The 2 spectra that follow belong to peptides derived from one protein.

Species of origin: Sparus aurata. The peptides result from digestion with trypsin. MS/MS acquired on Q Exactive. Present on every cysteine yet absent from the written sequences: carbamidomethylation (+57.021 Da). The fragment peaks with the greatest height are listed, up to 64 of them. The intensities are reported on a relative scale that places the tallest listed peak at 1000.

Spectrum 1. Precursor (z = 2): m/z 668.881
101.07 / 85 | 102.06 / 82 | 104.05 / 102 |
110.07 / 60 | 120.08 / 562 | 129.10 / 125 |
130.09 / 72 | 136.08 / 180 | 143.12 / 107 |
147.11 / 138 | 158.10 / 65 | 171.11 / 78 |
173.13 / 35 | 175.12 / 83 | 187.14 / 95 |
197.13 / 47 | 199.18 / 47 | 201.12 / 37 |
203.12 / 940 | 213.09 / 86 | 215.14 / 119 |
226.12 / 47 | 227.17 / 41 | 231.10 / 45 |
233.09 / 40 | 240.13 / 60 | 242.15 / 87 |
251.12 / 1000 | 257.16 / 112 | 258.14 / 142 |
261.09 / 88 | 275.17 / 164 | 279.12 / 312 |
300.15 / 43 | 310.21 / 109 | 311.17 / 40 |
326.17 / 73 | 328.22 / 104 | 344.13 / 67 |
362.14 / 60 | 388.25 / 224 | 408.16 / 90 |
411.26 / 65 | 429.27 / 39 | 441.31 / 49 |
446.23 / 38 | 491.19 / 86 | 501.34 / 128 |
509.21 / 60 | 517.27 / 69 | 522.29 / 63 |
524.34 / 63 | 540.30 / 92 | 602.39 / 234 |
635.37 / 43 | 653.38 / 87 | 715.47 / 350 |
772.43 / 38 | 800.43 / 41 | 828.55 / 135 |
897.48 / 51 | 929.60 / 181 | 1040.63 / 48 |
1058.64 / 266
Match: FMETILTIIQK - 99%
Peaks accounted for: 101.07 (immonium Q); 102.06 (immonium E); 104.05 (immonium M); 120.08 (immonium F); 129.10 (y1-H2O); 130.09 (y1-NH3); 147.11 (y1); 187.14 (int TI-CO); 197.13 (int TI-H2O); 199.18 (int IL-CO); 213.09 (int ET-H2O); 215.14 (int TI); 227.17 (int IL); 231.10 (int ET); 233.09 (int ME-CO); 242.15 (int IQ); 251.12 (a2); 257.16 (y2-H2O); 258.14 (y2-NH3); 261.09 (int ME); 275.17 (y2); 279.12 (b2); 310.21 (int TIL-H2O); 328.22 (int TIL); 344.13 (int MET-H2O); 362.14 (int MET); 388.25 (y3); 408.16 (b3); 429.27 (int TILT); 441.31 (int ILTI); 491.19 (b4-H2O); 501.34 (y4); 509.21 (b4); 602.39 (y5); 715.47 (y6); 828.55 (y7); 929.60 (y8); 1040.63 (y9-H2O); 1058.64 (y9)

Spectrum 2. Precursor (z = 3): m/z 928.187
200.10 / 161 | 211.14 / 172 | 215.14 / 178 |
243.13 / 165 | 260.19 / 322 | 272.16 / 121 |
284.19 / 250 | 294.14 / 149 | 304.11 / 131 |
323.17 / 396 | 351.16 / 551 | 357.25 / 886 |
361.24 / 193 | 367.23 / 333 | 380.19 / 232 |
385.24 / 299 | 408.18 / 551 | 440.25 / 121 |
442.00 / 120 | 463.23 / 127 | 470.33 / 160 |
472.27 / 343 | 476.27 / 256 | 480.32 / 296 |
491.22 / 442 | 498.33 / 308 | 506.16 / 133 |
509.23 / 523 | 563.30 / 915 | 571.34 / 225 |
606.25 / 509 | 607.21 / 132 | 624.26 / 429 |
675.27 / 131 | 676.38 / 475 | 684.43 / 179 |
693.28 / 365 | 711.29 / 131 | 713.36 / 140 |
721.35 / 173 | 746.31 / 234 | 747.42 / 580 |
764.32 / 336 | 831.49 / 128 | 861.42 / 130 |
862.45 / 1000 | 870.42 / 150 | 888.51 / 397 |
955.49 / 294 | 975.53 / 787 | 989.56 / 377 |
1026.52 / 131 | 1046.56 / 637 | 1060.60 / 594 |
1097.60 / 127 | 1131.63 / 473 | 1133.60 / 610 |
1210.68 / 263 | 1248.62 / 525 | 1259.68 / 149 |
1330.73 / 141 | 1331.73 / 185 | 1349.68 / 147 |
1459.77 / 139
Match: IGILTPGTALCLLEAQAATGFIVDPLK - 95%
Peaks accounted for: 260.19 (y2); 284.19 (b3); 357.25 (y3); 385.24 (int GILT); 440.25 (int PGTAL); 470.33 (a5); 472.27 (y4); 480.32 (b5-H2O); 498.33 (b5); 571.34 (y5); 684.43 (y6); 831.49 (y7); 888.51 (y8); 989.56 (y9); 1060.60 (y10); 1097.60 (b11); 1131.63 (y11); 1210.68 (b12); 1259.68 (y12); 1330.73 (y13); 1331.73 (y13 isotope); 1459.77 (y14)

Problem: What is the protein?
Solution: Epiplakin 1 (EPPK1, A0A671YTV5).